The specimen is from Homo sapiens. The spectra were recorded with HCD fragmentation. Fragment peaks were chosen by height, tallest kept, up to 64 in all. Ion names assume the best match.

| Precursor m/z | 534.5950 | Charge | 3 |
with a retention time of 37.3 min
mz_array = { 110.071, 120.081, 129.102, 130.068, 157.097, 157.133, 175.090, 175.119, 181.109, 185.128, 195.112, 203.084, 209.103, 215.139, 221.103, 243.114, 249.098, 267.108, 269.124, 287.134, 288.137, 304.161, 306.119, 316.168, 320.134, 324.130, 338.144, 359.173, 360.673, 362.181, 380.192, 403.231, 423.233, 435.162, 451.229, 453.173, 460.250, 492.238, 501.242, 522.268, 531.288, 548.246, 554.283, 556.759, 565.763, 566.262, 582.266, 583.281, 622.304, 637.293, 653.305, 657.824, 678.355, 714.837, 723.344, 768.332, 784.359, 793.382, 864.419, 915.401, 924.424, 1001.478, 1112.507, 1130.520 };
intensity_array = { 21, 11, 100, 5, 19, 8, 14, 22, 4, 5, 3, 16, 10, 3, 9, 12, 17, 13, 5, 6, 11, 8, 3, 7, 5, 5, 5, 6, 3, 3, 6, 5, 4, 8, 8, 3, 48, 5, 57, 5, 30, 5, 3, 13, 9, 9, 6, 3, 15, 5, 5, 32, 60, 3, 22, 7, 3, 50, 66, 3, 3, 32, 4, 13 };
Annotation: 110.071 -> immonium H | 120.081 -> immonium F | 129.102 -> a2 | 157.097 -> b2 | 157.133 -> int(AI-CO) | 175.090 -> int(MA-CO) | 175.119 -> y1 | 181.109 -> int(HA-CO) | 185.128 -> int(AI) | 203.084 -> int(MA) | 209.103 -> int(HA) | 249.098 -> int(EH-H2O) | 267.108 -> int(EH) | 287.134 -> y2-NH3 | 288.137 -> b3 | 304.161 -> y2 | 316.168 -> int(MAI) | 320.134 -> int(EHA-H2O) | 324.130 -> int(HAD) | 338.144 -> int(EHA) | 359.173 -> b4 | 362.181 -> int(IEH-H2O) | 380.192 -> int(IEH) | 403.231 -> y3 | 451.229 -> int(AIEH) | 453.173 -> int(EHAD) | 460.250 -> y4 | 492.238 -> y9-H2O++ | 501.242 -> y9++ | 531.288 -> y5 | 556.759 -> y10-H2O++ | 565.763 -> y10++ | 566.262 -> y10++ isotope | 622.304 -> y11++ | 657.824 -> y12++ | 678.355 -> y6 | 714.837 -> y13-NH3++ | 723.344 -> y13++ | 793.382 -> y7 | 864.419 -> y8 | 924.424 -> b9 | 1001.478 -> y9 | 1112.507 -> y10-H2O | 1130.520 -> y10
Peptide call: GVMAIEHADFAGVER
Confidence in the match: 0.99
Modified residues: none; Formula: C69H108N20O22S; Error: -2.2 ppm; Matched intensity: 89%; Bond coverage: 13 of 14; Species: Homo sapiens